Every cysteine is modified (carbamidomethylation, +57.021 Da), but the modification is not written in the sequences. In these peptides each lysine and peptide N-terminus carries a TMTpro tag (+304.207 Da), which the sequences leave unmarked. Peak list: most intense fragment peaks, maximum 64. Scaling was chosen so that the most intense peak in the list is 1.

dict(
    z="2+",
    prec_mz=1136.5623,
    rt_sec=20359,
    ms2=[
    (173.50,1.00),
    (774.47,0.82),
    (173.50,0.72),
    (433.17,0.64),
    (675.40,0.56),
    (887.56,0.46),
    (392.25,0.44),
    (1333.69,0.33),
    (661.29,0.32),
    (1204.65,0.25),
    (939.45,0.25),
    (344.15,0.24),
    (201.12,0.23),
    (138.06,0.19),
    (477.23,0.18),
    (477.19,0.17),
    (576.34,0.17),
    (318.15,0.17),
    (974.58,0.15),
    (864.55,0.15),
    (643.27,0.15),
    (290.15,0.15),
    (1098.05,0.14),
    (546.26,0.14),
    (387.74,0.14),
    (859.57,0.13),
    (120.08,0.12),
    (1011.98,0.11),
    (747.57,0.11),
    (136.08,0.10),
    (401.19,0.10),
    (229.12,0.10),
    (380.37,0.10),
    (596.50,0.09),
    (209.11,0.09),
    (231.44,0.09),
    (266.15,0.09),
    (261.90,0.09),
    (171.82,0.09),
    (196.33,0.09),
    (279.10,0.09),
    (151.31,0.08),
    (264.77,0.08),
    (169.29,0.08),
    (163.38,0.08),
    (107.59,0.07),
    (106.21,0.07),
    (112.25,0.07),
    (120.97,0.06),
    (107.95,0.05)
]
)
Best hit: SPSVVISDDEPGYDLDLF
How sure: probable
Error: -0.8 ppm | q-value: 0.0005 | Protein match: Hypoxanthine-guanine phosphoribosyltransferase (Hprt1, P00493) | Location: 5-22 | Protein's organism: Mus musculus | Measured neutral mass: 2271.110 Da | Cleavage: one end was not made by the enzyme | Residues whose order the peaks leave open: P2-S3, P11-F18
Fragment ions: 120.08 = immonium F, 136.08 = immonium Y, 318.15 = int. PGY, 344.15 = int. DLD, 392.25 = b1+, 433.17 = int. PGYD, 546.26 = int. PGYDL, 576.34 = b3+, 661.29 = int. PGYDLD, 675.40 = b4+, 774.47 = b5+, 859.57 = a6+, 887.56 = b6+, 939.45 = y8+, 974.58 = b7+, 1204.65 = b9+, 1333.69 = b10+

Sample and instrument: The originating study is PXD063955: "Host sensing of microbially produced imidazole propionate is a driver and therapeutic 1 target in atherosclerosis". Taxonomy: Mus musculus. The study tests whether the microbial metabolite imidazole propionate (ImP) drives atherosclerosis through the imidazoline-1 receptor in myeloid cells. Mouse bone marrow-derived macrophages and embryonic fibroblasts were treated in vitro with or without ImP (10 µM), with or without the receptor antagonist AGN192403, for 3 h, then analysed by proteomics and phosphoproteomics. Digestion: trypsin. Acquisition details: instrument Orbitrap Fusion, fragmentation HCD.